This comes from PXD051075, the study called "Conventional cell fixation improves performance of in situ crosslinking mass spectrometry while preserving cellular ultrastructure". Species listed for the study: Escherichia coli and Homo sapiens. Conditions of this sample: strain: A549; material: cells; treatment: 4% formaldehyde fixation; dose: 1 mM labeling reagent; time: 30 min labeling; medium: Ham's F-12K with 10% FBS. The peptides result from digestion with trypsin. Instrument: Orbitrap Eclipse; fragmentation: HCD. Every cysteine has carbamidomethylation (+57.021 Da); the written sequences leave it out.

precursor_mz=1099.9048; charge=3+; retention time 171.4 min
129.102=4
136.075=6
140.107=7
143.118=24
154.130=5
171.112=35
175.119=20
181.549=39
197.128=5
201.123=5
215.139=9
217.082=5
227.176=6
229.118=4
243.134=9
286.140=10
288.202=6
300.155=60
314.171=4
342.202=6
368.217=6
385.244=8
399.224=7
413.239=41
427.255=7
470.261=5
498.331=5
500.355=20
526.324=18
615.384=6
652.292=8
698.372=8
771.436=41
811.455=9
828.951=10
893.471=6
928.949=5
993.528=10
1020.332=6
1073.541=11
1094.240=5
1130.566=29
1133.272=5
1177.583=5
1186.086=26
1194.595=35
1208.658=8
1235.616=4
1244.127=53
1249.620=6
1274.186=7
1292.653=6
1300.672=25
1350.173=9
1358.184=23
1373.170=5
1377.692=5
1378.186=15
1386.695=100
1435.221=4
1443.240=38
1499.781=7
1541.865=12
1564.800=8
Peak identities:
* 175.119 = y1 +R
* 288.202 = y2 +L
* 500.355 = y4 +VI
* 615.384 = y5 +D
* 1541.865 = y12
* 771.436 = y12++
* 828.951 = y13++ +D
* 893.471 = y14++ +E
* 993.528 = y16++ +SL
* 1073.541 = y17++ +C
* 1130.566 = y18++ +N
* 1194.595 = y19++ +Q
* 1244.127 = y20++ +V
* 1300.672 = y21++ +I
* 1358.184 = y22++ +D
* 1386.695 = y23++ +G
* 1443.240 = y24++ +L
* 1499.781 = y25++ +L
* 171.112 = b2 +AV
* 300.155 = b3 +E
* 413.239 = b4 +L
* 526.324 = b5 +L
* 698.372 = b7 +GD
* 811.455 = b8 +I
* 1186.086 = y19-NH3++
* 1235.616 = y20-NH3++
* 1377.692 = y23-H2O++
* 1378.186 = y23-NH3++
* 143.118 = a2
* 385.244 = a4
* 498.331 = a5
* 201.123 = internal SL
* 215.139 = internal EL-CO
* 227.176 = internal LL
* 229.118 = internal VE
* 243.134 = internal EL
* 286.140 = internal LGD
* 314.171 = internal EK[Propionyl]
* 342.202 = internal VEL
* 399.224 = internal LLGD
* 427.255 = internal IEK[Propionyl]
Putative IDs:
1. AVELLGDIVQNCSLEDSQIEK[Propionyl]ERDVILR	probable
Modifications: propionylation on K21 | Molecular formula: C140H237N39O50S | Monoisotopic mass: 3296.6922 Da | Mass error: +0.1 ppm | Bond coverage: 18 of 27 | Protein match: Cytochrome b-c1 complex subunit 1, mitochondrial (UQCRC1, P31930) | Position in protein: 143-170 | Neutral mass: 3296.693 Da | Stretches of unproven order: A1-V2, S13-L14, S17-R23, V25-I26